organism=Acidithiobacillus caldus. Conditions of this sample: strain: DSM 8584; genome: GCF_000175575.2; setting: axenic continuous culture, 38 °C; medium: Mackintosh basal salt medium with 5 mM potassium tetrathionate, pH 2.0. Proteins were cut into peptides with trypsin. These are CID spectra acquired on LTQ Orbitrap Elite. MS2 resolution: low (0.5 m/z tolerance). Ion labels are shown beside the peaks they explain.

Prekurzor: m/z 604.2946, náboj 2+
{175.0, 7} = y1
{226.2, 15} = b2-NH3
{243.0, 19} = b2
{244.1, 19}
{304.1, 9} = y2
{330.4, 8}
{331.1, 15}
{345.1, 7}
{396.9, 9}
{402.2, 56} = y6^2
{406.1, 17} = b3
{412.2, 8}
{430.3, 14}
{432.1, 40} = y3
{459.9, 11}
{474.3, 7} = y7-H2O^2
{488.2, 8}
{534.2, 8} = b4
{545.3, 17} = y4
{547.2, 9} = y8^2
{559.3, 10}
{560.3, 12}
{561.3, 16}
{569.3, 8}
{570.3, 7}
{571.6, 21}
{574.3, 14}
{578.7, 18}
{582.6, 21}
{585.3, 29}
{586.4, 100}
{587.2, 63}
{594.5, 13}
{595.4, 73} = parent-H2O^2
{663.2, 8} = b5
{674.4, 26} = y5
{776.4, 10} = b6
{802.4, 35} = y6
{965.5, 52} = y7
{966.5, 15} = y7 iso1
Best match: NQYQEIQER
Confidence: good, 90%
Mods: none | Molecular formula: C50H78N16O19 | Intensity explained: 50% | Backbone bonds with an ion: 8 of 8 | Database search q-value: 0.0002 | Measured neutral mass: 1206.575 Da | Residues the ladder does not order: none